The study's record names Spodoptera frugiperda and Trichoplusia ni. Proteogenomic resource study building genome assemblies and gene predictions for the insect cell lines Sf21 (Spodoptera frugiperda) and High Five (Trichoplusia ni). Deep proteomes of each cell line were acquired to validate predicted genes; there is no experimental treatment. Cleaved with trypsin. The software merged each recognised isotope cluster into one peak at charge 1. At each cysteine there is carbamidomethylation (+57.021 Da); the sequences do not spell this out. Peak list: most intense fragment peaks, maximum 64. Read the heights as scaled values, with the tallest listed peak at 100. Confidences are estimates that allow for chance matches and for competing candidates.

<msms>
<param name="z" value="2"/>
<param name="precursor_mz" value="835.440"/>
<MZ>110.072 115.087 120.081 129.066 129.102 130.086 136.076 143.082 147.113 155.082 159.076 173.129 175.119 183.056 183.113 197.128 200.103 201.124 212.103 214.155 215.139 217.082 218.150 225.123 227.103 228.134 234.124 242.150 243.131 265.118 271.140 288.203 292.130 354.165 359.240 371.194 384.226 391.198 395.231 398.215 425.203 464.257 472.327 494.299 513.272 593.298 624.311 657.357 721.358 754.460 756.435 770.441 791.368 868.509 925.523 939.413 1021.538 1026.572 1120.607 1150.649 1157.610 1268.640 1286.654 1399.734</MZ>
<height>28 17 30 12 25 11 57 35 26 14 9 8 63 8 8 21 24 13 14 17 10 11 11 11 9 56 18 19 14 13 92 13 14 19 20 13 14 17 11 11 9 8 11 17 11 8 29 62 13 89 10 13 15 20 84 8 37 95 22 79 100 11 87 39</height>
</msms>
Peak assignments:
y11: 1157.610
y10: 1026.572
b3: 271.140
y7: 754.460
y12: 1286.654
y9: 925.523
y1: 175.119
y13: 1399.734
b2: 143.082
int. AQ: 200.103
y3: 359.240
y8: 868.509
int. QL: 242.150
a2: 115.087
int. QL-CO: 214.155
b4: 384.226
int. NP: 212.103
int. QLE: 371.194
y2: 288.203
y12-H2O: 1268.640
b5: 513.272
y4: 472.327
int. TG: 159.076
Suggested sequence: AAQLEMTGNPNALALR
Posterior probability: 99%
PTMs: none | Molecular formula: C70H120N22O23S | Calculated monoisotopic mass: 1668.8617 Da | Explained intensity: 52% | Bonds covered: 12 of 15 | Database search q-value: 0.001 | Neutral mass: 1668.865 Da | Termini: one end was not made by the enzyme | Order not fixed by the main ion series: P10-A12